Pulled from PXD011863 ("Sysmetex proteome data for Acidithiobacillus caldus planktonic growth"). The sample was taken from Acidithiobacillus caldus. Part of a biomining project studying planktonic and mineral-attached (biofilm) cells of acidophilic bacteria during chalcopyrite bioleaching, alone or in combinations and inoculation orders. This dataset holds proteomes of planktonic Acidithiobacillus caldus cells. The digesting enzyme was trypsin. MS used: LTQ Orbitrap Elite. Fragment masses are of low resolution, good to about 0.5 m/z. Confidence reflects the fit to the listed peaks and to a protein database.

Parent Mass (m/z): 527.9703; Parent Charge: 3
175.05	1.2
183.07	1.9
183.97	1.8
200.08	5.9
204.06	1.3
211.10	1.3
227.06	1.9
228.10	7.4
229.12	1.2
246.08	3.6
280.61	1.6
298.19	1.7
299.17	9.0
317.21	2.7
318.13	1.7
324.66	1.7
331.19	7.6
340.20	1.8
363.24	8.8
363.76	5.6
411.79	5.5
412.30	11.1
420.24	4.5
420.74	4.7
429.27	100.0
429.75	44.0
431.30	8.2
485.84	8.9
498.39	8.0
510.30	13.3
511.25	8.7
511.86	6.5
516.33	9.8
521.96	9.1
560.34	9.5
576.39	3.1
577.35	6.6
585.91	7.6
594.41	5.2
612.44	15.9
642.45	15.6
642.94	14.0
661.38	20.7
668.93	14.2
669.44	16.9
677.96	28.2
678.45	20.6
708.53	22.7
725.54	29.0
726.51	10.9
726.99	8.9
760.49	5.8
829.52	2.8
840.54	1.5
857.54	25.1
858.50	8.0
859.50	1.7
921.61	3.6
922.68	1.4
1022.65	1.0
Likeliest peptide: NLALSLLPVTENAAR
How sure: 0.99
Precursor mass error: +0.3 ppm
Explained intensity: 67%
Source protein: Fructose-1,6-bisphosphatase (BAE27_14775, A0A1E7YJ03)
Location: 6-20
Species: Acidithiobacillus caldus
Observed mass: 1580.889 Da
Explained peaks: b2 228.10, y2 246.08, b3 299.17, y3 317.21, y6^2 331.19, b7^2 363.24, b8^2 411.79, b4 412.30, y8-H2O^2 420.24, y8^2 429.27, y4 431.30, y9^2 485.84, b10^2 511.86, y5 560.34, b11^2 576.39, y11^2 585.91, b6-H2O 594.41, b6 612.44, y12^2 642.45, y6 661.38, b13^2 or y13-H2O^2 668.93, y13^2 677.96, b7-NH3 708.53, b7 725.54, b7+i 726.51, y7 760.49, y8 857.54, y8+i 858.50, b9 921.61, b9+i 922.68, b10 1022.65